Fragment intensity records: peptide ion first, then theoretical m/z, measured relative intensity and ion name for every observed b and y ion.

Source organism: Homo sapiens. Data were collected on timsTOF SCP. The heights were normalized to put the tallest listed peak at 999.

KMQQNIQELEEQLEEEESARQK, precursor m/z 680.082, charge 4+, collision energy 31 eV
mz=260.143 relInt=361 label=b2;
mz=315.655 relInt=535 label=b5^2;
mz=372.197 relInt=639 label=b6^2;
mz=388.201 relInt=278 label=b3;
mz=424.217 relInt=514 label=y7^2;
mz=431.272 relInt=224 label=y3;
mz=436.226 relInt=551 label=b7^2;
mz=500.748 relInt=444 label=b8^2;
mz=502.310 relInt=336 label=y4;
mz=516.260 relInt=406 label=b4;
mz=553.260 relInt=556 label=y9^2;
mz=557.290 relInt=576 label=b9^2;
mz=589.342 relInt=651 label=y5;
mz=609.802 relInt=634 label=y10^2;
mz=621.811 relInt=307 label=b10^2;
mz=630.303 relInt=999 label=b5;
mz=673.831 relInt=95 label=y11^2;
mz=718.384 relInt=253 label=y6;
mz=738.352 relInt=717 label=y12^2;
mz=743.387 relInt=531 label=b6;
mz=802.874 relInt=224 label=y13^2;
mz=847.427 relInt=398 label=y7;
mz=859.416 relInt=394 label=y14^2;
mz=871.425 relInt=153 label=b14^2;
mz=871.445 relInt=278 label=b7;
mz=923.937 relInt=796 label=y15^2;
mz=976.469 relInt=236 label=y8;
mz=987.966 relInt=589 label=y16^2;
mz=1000.467 relInt=228 label=b16^2;
mz=1000.488 relInt=377 label=b8;
mz=1105.512 relInt=423 label=y9;
mz=1218.596 relInt=270 label=y10

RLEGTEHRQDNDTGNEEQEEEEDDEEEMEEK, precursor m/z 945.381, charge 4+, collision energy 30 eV
mz=276.155 relInt=962 label=y2;
mz=536.238 relInt=619 label=y4;
mz=641.735 relInt=790 label=y10^2;
mz=665.281 relInt=328 label=y5;
mz=991.433 relInt=999 label=b17^2;
mz=1153.420 relInt=447 label=y9

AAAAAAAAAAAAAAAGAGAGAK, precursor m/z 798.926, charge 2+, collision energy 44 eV
mz=214.119 relInt=402 label=b3;
mz=275.171 relInt=568 label=y3;
mz=285.156 relInt=445 label=b4;
mz=356.193 relInt=521 label=b5;
mz=403.230 relInt=691 label=y5;
mz=427.230 relInt=999 label=b6;
mz=474.267 relInt=582 label=y6;
mz=498.267 relInt=639 label=b7;
mz=531.289 relInt=469 label=y7;
mz=569.304 relInt=402 label=b8;
mz=602.326 relInt=549 label=y8;
mz=640.341 relInt=904 label=b9;
mz=673.363 relInt=696 label=y9;
mz=711.378 relInt=360 label=b10;
mz=744.400 relInt=374 label=y10;
mz=782.416 relInt=369 label=b11;
mz=815.437 relInt=483 label=y11;
mz=853.453 relInt=294 label=b12;
mz=886.474 relInt=767 label=y12;
mz=924.490 relInt=388 label=b13;
mz=957.511 relInt=175 label=y13;
mz=1028.548 relInt=346 label=y14;
mz=1099.585 relInt=284 label=y15;
mz=1170.623 relInt=47 label=y16;
mz=1241.660 relInt=412 label=y17

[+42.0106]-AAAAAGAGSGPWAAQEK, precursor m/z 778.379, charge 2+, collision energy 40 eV
mz=256.129 relInt=495 label=b3;
mz=276.155 relInt=504 label=y2;
mz=327.166 relInt=999 label=b4;
mz=398.203 relInt=406 label=b5;
mz=404.214 relInt=410 label=y3;
mz=455.225 relInt=990 label=b6;
mz=475.251 relInt=363 label=y4;
mz=526.262 relInt=465 label=b7;
mz=546.288 relInt=359 label=y5;
mz=583.283 relInt=213 label=b8;
mz=670.315 relInt=278 label=b9;
mz=829.420 relInt=324 label=y7;
mz=886.442 relInt=265 label=y8;
mz=973.474 relInt=363 label=y9;
mz=1030.495 relInt=230 label=y10;
mz=1101.532 relInt=320 label=y11;
mz=1158.554 relInt=329 label=y12;
mz=1229.591 relInt=286 label=y13;
mz=1300.628 relInt=295 label=y14